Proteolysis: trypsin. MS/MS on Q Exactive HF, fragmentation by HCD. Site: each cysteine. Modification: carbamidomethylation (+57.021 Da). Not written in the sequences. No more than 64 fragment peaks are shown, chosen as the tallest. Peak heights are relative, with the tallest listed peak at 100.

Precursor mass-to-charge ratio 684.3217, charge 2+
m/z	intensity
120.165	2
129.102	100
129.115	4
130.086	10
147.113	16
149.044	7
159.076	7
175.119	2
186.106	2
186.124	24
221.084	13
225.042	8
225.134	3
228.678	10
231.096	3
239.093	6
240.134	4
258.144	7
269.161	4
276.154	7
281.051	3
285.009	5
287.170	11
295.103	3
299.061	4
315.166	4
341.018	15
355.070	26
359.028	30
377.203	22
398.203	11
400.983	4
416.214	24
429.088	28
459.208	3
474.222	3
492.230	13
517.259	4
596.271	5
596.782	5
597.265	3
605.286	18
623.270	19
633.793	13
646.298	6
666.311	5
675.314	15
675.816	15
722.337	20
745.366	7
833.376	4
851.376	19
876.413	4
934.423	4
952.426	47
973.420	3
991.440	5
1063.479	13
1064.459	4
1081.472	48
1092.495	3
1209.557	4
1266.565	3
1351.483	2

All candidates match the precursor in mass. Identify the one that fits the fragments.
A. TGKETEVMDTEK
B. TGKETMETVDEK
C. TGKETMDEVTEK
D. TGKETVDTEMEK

A (TGKETEVMDTEK).

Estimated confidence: 0.99
Peak assignments: 129.102 y1-H2O, 130.086 y1-NH3, 147.113 y1, 159.076 b2, 186.124 int(GK), 231.096 int(ET), 258.144 y2-H2O, 269.161 b3-H2O, 276.154 y2, 287.170 b3, 315.166 int(GKE), 377.203 y3, 398.203 b4-H2O, 416.214 b4, 459.208 int(ETEV), 474.222 y4-H2O, 492.230 y4, 517.259 b5, 605.286 y10++, 623.270 y5, 633.793 y11++, 646.298 b6, 675.314 precursor-H2O++, 675.816 precursor-H2O++ M+1, 722.337 y6, 745.366 b7, 833.376 y7-H2O, 851.376 y7, 876.413 b8, 934.423 y8-H2O, 952.426 y8, 973.420 b9-H2O, 991.440 b9, 1081.472 y9, 1092.495 b10, 1209.557 y10